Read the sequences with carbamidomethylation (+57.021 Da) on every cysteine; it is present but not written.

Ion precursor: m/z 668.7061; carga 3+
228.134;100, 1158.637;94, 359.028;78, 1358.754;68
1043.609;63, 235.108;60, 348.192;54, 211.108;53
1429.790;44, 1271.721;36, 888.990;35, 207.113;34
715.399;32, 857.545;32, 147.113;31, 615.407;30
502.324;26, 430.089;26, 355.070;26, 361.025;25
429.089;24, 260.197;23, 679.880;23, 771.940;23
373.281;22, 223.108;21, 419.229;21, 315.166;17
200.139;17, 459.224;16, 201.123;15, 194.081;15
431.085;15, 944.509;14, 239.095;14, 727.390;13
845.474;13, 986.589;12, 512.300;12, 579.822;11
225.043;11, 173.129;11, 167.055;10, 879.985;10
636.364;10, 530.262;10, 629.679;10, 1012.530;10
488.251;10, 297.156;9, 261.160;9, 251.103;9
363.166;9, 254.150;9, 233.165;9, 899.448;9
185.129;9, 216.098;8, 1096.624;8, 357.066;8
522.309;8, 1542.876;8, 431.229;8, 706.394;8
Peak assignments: 857.545 y(7), 986.589 y(8) +E, 1043.609 y(9) +G, 522.309 y(9)²⁺, 1158.637 y(10) +D, 579.822 y(10)²⁺, 1271.721 y(11) +L, 636.364 y(11)²⁺, 1358.754 y(12) +S, 679.880 y(12)²⁺, 1429.790 y(13) +A, 715.399 y(13)²⁺, 1542.876 y(14) +L, 771.940 y(14)²⁺, 845.474 y(15)²⁺ +F, 888.990 y(16)²⁺ +S, 228.134 b(2) +VQ, 315.166 b(3) +S, 706.394 y(13)-H2O²⁺, 879.985 y(16)-H2O²⁺, 944.509 y(17)-NH3²⁺, 211.108 b(2)-NH3, 297.156 b(3)-H2O, 200.139 a(2), 173.129 int(SL-CO), 185.129 int(LA), 201.123 int(SL), 207.113 int(SF-CO), 216.098 int(QS), 233.165 int(FL-CO), 235.108 int(SF), 261.160 int(FL), 348.192 int(SFL), 363.166 int(QSF), 419.229 int(SFLA)
Proposed sequence: VQSFLASLDGEKLELLKN
Confidence in the match: confident
Formula: C90H150N22O29; Monoisotopic mass: 2003.0939 Da; Precursor error: +1.3 ppm; Share of listed intensity explained: 65%; Measured neutral mass: 2003.096 Da; Order taken from the database: V1-Q2, K12-N18

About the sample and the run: Sampled organism(s): Homo sapiens. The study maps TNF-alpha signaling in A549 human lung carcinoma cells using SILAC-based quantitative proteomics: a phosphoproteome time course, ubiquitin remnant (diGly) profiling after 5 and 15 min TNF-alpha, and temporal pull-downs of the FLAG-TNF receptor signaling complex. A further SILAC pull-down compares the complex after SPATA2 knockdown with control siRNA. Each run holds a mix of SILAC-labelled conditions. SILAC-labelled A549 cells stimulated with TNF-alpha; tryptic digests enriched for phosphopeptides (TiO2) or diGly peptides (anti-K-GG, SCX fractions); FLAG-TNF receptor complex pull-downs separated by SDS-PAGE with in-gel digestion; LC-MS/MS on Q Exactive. Sample details: strain: A549; material: cells; treatment: TNF-alpha; extract: diGly ubiquitin remnant enrichment, SCX fractionation; method: SILAC labelling; fraction: 2. The data were collected using HCD fragmentation.